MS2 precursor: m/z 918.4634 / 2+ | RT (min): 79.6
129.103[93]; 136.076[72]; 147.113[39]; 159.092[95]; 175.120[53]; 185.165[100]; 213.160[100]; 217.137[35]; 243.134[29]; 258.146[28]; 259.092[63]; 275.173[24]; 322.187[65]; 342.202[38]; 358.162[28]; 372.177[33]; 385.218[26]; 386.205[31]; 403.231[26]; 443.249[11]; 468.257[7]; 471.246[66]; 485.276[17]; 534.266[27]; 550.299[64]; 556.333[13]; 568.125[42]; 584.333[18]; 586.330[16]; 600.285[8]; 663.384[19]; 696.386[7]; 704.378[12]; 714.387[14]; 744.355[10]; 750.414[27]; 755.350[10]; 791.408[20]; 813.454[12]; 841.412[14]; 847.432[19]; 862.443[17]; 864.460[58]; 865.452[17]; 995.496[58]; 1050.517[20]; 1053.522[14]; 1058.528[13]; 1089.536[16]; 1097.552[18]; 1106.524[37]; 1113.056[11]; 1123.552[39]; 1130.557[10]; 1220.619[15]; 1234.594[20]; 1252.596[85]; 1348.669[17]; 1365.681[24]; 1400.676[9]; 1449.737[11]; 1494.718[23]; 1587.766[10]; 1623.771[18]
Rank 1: LVEEIEQMNSLFQQK (99%)
Share of listed intensity explained: 64%
Bonds covered: 13 of 14
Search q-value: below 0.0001
Residues whose order the peaks leave open: L1-V2
Fragment ions: 129.103 -> y1-H2O; 147.113 -> y1; 185.165 -> a2; 213.160 -> b2; 243.134 -> internal EI; 258.146 -> y2-NH3; 259.092 -> internal EE; 275.173 -> y2; 342.202 -> b3; 358.162 -> internal VEE; 372.177 -> internal EEI; 385.218 -> y3-H2O; 386.205 -> y3-NH3; 403.231 -> y3; 443.249 -> a4; 471.246 -> b4; 550.299 -> y4; 556.333 -> a5; 584.333 -> b5; 663.384 -> y5; 750.414 -> y6; 847.432 -> y7-NH3; 864.460 -> y7; 995.496 -> y8; 1106.524 -> y9-NH3; 1123.552 -> y9; 1234.594 -> y10-H2O; 1252.596 -> y10; 1348.669 -> y11-NH3; 1365.681 -> y11; 1494.718 -> y12; 1623.771 -> y13

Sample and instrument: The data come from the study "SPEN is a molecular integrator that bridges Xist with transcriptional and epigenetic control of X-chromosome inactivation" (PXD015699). Biological source: Mus musculus. Sample details: material: nuclear extract; extract: GFP-trap immunoprecipitate. Proteolysis: trypsin. Tandem mass spectra were obtained on Q Exactive HF-X by means of HCD fragmentation.